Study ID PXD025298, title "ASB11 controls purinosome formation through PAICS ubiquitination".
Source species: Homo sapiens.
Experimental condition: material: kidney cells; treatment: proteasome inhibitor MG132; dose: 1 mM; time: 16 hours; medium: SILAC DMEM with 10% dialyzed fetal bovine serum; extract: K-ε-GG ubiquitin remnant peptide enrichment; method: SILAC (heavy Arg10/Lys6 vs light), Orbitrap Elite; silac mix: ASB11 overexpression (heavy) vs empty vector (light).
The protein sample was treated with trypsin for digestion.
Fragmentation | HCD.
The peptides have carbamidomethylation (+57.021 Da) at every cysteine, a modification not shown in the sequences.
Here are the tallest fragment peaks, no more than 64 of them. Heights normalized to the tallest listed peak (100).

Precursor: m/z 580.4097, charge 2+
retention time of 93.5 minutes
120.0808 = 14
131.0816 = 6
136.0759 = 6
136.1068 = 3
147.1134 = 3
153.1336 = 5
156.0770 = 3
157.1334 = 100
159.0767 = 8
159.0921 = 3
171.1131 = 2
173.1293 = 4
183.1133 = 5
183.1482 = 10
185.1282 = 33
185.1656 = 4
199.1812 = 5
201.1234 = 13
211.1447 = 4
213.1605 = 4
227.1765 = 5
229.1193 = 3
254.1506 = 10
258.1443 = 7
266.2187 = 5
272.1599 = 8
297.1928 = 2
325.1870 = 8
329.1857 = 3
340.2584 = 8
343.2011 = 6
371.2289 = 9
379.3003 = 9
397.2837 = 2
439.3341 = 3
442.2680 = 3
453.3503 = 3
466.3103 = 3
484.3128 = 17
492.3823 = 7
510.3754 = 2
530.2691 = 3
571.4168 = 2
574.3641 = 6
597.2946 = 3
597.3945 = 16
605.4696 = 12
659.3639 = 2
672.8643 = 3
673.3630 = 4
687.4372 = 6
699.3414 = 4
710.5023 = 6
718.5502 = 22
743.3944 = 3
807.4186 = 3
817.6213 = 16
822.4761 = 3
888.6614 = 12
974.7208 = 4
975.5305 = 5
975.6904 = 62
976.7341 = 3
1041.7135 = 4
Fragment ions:
y1: 153.1336
y2: 266.2187
y3: 379.3003
y4: 492.3823
y5: 605.4696
y6: 718.5502
y7: 817.6213
y8: 888.6614
y9: 975.6904
b2: 185.1282
b3: 272.1599
b4: 343.2011
b5: 442.2680
y1-NH3: 136.1068
b3-H2O: 254.1506
b4-H2O: 325.1870
a2: 157.1334
p-H2O 2+: 571.4168
SA-CO internal: 131.0816
SA internal: 159.0767
AV internal: 171.1131
IS-CO internal: 173.1293
IS-H2O internal: 183.1133
VL-CO internal: 185.1656
LL-CO internal: 199.1812
IS internal: 201.1234
VL internal: 213.1605
LL internal: 227.1765
SAV internal: 258.1443
LLL internal: 340.2584
ISAV internal: 371.2289
AVLL internal: 397.2837
VLLL internal: 439.3341
LLLL internal: 453.3503
Possible sequences:
- AISAVLLLLLK(+6) - 0.99
Mods: a heavy SILAC label on K11
Formula: C50[13C]6H104N12O13
Mass error: +0.1 ppm
Bond coverage: 9 of 10
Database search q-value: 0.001
Organism: Homo sapiens
Order taken from the database: A1-I2